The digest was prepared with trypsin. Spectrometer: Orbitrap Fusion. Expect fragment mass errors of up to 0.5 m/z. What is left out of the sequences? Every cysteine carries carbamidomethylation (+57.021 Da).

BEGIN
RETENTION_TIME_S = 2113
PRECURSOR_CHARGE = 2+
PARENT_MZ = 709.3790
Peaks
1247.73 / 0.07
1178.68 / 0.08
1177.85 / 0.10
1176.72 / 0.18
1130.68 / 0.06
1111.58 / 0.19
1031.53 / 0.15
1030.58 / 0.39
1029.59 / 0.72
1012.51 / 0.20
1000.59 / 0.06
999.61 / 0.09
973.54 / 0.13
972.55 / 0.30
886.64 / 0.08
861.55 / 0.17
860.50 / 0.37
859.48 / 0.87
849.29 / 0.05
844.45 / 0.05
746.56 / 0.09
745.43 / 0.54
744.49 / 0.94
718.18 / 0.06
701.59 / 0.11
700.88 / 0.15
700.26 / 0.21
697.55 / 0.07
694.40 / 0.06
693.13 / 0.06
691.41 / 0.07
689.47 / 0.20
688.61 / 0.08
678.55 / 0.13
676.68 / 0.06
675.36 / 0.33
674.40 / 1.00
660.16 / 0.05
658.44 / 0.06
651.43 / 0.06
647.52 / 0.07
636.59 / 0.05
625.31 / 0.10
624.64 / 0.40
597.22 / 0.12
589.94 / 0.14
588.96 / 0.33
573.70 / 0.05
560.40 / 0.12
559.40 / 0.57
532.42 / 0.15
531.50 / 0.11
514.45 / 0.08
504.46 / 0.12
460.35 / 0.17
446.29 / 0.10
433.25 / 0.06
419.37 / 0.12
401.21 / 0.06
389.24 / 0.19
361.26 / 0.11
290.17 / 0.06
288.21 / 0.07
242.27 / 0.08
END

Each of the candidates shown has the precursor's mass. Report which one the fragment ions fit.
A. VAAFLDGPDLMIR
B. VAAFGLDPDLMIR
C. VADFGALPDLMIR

Select B (VAAFGLDPDLMIR). Match counts for b and y ions: 18 for A, 21 for B and 13 for C.

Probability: 0.99
Fragment assignments: 242.27: b3 | 288.21: y2 | 361.26: a4 | 389.24: b4 | 401.21: y3-H2O | 419.37: y3 | 446.29: b5 | 514.45: y4-H2O | 532.42: y4 | 559.40: b6 | 560.40: b6 M+1 | 588.96: y10++ | 624.64: y11++ | 647.52: y5 | 660.16: y12++ | 674.40: b7 | 675.36: b7 M+1 | 700.26: prec-H2O++ | 744.49: y6 | 745.43: y6 M+1 | 859.48: y7 | 860.50: y7 M+1 | 886.64: b9 | 972.55: y8 | 973.54: y8 M+1 | 999.61: b10 | 1000.59: b10 M+1 | 1012.51: y9-NH3 | 1029.59: y9 | 1030.58: y9 M+1 | 1130.68: b11 | 1176.72: y10 | 1177.85: y10 M+1 | 1247.73: y11